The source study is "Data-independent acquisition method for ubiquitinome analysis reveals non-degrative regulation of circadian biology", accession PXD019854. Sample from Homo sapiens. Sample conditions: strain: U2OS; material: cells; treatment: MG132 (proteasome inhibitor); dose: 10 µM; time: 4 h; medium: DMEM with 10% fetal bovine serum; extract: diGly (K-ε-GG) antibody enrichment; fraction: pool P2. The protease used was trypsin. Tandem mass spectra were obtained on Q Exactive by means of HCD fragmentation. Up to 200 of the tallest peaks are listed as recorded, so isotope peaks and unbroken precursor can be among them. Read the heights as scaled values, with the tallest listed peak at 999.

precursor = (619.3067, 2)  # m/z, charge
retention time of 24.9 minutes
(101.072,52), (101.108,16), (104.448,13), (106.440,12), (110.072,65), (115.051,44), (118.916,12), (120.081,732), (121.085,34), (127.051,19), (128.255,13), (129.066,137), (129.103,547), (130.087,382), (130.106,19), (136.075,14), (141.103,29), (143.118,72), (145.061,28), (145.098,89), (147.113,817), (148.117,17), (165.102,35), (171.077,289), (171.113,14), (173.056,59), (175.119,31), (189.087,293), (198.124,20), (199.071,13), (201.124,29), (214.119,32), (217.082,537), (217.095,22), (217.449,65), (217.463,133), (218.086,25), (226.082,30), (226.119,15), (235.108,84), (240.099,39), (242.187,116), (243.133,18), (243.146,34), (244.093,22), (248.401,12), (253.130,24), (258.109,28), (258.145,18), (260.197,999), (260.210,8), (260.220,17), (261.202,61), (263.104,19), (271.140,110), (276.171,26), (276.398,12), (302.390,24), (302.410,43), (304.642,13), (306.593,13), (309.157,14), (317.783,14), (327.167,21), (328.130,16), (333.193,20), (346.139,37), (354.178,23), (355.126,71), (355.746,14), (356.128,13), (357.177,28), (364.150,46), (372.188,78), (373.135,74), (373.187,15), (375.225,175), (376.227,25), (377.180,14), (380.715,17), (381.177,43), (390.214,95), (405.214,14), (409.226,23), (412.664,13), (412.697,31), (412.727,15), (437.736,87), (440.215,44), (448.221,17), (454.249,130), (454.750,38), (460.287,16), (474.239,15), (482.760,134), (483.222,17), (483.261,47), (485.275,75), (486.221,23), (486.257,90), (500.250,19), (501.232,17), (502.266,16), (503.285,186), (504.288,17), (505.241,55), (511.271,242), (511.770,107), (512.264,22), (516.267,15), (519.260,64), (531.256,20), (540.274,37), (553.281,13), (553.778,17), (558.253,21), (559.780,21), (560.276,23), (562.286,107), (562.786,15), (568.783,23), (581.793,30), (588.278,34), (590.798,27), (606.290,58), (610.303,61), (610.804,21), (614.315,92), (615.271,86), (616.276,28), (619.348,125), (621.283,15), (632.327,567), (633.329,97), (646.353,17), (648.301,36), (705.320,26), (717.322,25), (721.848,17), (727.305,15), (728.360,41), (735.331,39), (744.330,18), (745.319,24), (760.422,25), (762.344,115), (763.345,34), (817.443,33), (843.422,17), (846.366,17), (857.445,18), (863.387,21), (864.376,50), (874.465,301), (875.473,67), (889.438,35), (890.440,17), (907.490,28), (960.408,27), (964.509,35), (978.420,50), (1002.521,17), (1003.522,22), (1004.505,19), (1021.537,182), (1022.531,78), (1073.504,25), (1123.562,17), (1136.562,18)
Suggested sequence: TDFK(gg)EQDIK
Estimated confidence: confident
Lower-ranked matches: n/a
Chemical formula: C53H84N14O20
Bonds covered: 8 of 8
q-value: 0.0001
Taxon: Homo sapiens
Stretches of unproven order: none
Identified fragments: Imm-Q = 101.07, Imm-K = 101.11, Imm-F = 120.08, Imm-F 13C = 121.09, y1-H2O = 129.10, y1-NH3 = 130.09, y1-H2O 13C = 130.11, y1 = 147.11, y1 13C = 148.12, a2 = 189.09, b2-H2O = 199.07, b2 = 217.08, int. DF-CO = 235.11, int. EQ-H2O = 240.10, y2-H2O = 242.19, int. QD = 244.09, int. EQ = 258.11, y2 = 260.20, y2 13C = 261.20, int. DF = 263.10, b3-H2O = 346.14, int. K(gg)E-H2O = 354.18, int. EQD-H2O = 355.13, int. EQD-H2O 13C = 356.13, int. QDI = 357.18, b3 = 364.15, int. K(gg)E = 372.19, int. EQD = 373.14, y3 = 375.23, y3 13C = 376.23, int. FK(gg) = 390.21, y6^2 = 437.74, y4-H2O = 485.28, int. EQDI = 486.22, y4-NH3 = 486.26, int. K(gg)EQ = 500.25, y7-H2O^2 = 502.27, y4 = 503.29, y4 13C = 504.29, int. DFK(gg) = 505.24, y7^2 = 511.27, y7^2 13C = 511.77, int. FK(gg)E = 519.26, y8-H2O^2 = 559.78, y8-NH3^2 = 560.28, y8^2 = 568.78, b4-H2O = 588.28, b4 = 606.29, parent-H2O^2 = 610.30, parent-H2O^2 13C = 610.80, y5-H2O = 614.32, int. K(gg)EQD = 615.27, int. K(gg)EQD 13C = 616.28, y5 = 632.33, y5 13C = 633.33, b5-H2O = 717.32, b5 = 735.33, b6-NH3 = 846.37, y6-NH3 = 857.45, b6 = 863.39, y6 = 874.47, y6 13C = 875.47, b7-H2O = 960.41, b7 = 978.42, y7-H2O = 1003.52, y7-NH3 = 1004.51, y7 = 1021.54, y8 = 1136.56